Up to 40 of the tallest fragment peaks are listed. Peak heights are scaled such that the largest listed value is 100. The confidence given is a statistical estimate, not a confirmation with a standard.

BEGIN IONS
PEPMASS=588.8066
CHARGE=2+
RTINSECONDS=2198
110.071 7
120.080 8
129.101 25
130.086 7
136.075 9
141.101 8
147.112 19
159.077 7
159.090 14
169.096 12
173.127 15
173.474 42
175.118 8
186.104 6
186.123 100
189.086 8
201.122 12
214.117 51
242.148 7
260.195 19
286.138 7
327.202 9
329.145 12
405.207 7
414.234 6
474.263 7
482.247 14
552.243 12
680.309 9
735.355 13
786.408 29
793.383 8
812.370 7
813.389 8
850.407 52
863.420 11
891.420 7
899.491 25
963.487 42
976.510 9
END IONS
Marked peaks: y1-H2O (129.10) | y1-NH3 (130.09) | y1 (147.11) | a2 (186.12) | b2 (214.12) | LQ internal (242.15) | b3 (327.20) | y4 (405.21) | y9 2+ (482.25) | y5 (552.24) | y8-CH4SO (786.41) | y7 (793.38) | y8 (850.41) | y9-CH4SO (899.49) | y9 (963.49)
Proposed sequence: NVIGLQM(ox)GSNK (confidence 0.99)
Calculated monoisotopic mass: 1175.5969 Da
Mass error: +1.5 ppm
Intensity explained: 60%
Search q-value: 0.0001
Observed mass: 1175.599 Da

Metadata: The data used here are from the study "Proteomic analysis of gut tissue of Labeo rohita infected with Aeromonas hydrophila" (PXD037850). Derived from Labeo rohita. Experimental condition: material: intestine tissue; treatment: vehicle (PBS injection); time: 48 hours post infection. Digestion of the proteins employed trypsin. The fragmentation method was HCD, and the measurements were made on Orbitrap Fusion.